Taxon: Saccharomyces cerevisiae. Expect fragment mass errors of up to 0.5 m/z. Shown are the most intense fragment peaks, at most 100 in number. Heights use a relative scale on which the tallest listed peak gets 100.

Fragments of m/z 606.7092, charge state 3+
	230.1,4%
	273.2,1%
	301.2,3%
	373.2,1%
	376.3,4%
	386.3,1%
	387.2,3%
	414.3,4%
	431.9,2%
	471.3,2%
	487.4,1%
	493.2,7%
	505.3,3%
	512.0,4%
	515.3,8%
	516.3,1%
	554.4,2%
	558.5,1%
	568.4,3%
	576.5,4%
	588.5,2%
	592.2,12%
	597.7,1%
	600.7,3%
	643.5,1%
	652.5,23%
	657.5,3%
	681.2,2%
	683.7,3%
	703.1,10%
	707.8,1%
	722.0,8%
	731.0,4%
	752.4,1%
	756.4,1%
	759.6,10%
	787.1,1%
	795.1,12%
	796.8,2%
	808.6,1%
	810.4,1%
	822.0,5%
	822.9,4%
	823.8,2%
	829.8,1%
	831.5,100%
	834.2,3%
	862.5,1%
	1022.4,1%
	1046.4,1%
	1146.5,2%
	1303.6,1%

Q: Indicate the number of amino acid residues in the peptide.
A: The peptide has 10 residues.

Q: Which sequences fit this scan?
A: (tmt)-ALTPALC(cam)K(tmt)EK(tmt), probability 99%

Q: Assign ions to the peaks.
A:
301.2	b1
376.3	y1
414.3	b2
505.3	y2
512.0	y4^2
515.3	b3
516.3	b3 13C
568.4	y5^2
600.7	p-H2O^3
652.5	y7^2
657.5	b8^2
703.1	y8^2
722.0	b9^2
759.6	y9^2

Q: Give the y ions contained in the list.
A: y1, y2, y4, y5, y7, y8 and y9.

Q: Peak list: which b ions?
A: b1, b2, b3, b8 and b9.

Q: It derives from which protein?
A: Protein ECM25 (ECM25, P32525), residues 323 to 332.

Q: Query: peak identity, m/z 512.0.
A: The peak at m/z 512.0 comes from y4^2, that is, the last 4 residues (CKEK), charge 2+.